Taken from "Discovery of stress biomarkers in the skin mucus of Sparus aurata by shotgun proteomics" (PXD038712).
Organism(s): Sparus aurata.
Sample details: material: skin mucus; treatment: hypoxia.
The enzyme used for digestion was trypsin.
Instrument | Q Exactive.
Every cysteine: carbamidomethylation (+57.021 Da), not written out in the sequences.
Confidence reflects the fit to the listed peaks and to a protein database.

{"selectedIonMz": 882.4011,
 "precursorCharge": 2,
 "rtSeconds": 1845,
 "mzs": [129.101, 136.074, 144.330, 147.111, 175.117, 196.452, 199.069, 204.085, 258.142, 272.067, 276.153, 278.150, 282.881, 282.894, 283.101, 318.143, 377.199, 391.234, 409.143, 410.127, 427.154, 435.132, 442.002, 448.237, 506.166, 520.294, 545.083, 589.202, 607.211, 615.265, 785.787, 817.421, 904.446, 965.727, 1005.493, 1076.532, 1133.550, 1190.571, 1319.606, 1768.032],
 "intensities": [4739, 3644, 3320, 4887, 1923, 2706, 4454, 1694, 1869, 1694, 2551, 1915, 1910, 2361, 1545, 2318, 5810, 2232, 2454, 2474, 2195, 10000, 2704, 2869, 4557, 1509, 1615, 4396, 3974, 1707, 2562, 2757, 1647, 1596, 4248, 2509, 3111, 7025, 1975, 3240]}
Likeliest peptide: ENGGSEGGATQQEQLMK (near certain, 99%)
Elemental formula: C69H114N22O30S | Precursor mass error: +4.8 ppm | Intensity explained: 31% | Bond coverage: 9 of 16 | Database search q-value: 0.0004 | Species: Sparus aurata | Order not fixed by the main ion series: E1-S5, Q11-Q14
Peak assignments: 129.10: y1-H2O, 147.11: y1, 278.15: y2, 283.10: b3-H2O, 391.23: y3, 427.15: b5-H2O, 904.45: y7, 1005.49: y8, 1076.53: y9, 1133.55: y10, 1190.57: y11, 1319.61: y12